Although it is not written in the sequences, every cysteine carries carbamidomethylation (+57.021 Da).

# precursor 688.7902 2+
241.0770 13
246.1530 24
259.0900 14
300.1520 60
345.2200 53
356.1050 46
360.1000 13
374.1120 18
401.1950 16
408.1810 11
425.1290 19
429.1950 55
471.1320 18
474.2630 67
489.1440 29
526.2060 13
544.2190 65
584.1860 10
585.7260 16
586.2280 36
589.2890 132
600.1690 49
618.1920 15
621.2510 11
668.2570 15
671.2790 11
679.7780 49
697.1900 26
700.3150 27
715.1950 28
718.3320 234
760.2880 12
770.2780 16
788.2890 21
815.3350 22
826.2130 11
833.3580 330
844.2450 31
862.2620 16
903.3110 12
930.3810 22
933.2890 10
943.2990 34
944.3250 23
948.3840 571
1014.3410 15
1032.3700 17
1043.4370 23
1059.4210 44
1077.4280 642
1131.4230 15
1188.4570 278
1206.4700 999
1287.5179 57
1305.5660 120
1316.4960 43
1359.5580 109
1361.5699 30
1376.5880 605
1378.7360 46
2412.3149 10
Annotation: y2 = 246.1530; y3 = 345.2200; y4 = 474.2630; y5 = 589.2890; y6 = 718.3320; y7 = 833.3580; y8 = 948.3840; y9 = 1077.4280; y10 = 1206.4700; b3 = 300.1520; b4 = 429.1950; b5 = 544.2190; b7 = 788.2890; b8 = 903.3110; b9 = 1032.3700; b10 = 1131.4230; y6-18 = 700.3150; y7-18 = 815.3350; y7-18(2+) = 408.1810; y8-18 = 930.3810; y9-18 = 1059.4210; y10-18 = 1188.4570; y11-18 = 1287.5179; b5-18 = 526.2060; b7-18 = 770.2780; b9-18 = 1014.3410; prec-18(2+) = 679.7780; int(EE) = 259.0900; int(EDD) = 360.1000; int(EEDD) = 489.1440
Ranking:
* AVEEDDEDEVAR, 0.99
Modifications: none
Monoisotopic mass: 1375.5739 Da
Backbone bonds with an ion: 9 of 11
Protein: NADH dehydrogenase [ubiquinone] 1 alpha subcomplex subunit 11 (PDIGIT_LOCUS11948, A0A9W4ULF5)
Position in protein: 130-141
Cleavage: one end was not made by the enzyme

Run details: Taxon: Periconia digitata. Digestion enzyme: trypsin. These spectra were measured on timsTOF Pro.